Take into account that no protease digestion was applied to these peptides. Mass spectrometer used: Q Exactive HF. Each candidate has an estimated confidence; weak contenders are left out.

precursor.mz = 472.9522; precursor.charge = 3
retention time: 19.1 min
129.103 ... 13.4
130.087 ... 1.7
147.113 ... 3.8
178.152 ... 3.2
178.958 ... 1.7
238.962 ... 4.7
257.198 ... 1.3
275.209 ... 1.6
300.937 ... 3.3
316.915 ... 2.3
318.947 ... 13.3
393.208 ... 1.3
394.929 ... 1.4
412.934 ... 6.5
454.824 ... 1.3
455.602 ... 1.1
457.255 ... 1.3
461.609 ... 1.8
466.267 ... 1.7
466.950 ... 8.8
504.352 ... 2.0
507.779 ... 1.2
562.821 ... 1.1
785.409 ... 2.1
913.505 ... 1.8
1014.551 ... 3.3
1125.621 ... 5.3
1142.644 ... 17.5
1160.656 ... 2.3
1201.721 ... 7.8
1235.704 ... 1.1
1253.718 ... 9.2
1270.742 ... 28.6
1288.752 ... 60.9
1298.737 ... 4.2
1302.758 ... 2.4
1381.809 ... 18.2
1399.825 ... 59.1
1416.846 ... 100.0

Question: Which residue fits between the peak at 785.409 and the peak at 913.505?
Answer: The residue mass of lysine (K) is 128.095, which matches the gap of 128.096.

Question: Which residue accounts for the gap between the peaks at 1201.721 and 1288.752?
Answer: Difference 87.031, in line with serine (S) (residue mass 87.032).

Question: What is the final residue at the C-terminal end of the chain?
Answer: Lysine, K.

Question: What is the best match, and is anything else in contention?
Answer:
* KSFRHEKTKKK (confidence 0.99)

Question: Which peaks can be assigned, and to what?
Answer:
* 1416.846 = precursor
* 1288.752 = y10
* 1270.742 = b10
* 1142.644 = b9
* 129.103 = y1-18
* 1253.718 = b10-17
* 466.950 = precursor-18^3
* 1201.721 = y9
* 1125.621 = b9-17
* 147.113 = y1
* 1014.551 = b8
* 785.409 = b6
* 504.352 = y4
* 913.505 = b7
* 130.087 = y1-17
* 275.209 = y2
* 257.198 = y2-18
* 393.208 = b6^2
* 457.255 = b7^2
* 507.779 = b8^2
* 562.821 = b9-18^2

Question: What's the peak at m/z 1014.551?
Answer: It is b8 at m/z 1014.551: the first 8 residues (KSFRHEKT), charge 1+.

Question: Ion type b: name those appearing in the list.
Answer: b6, b7, b8, b9 and b10.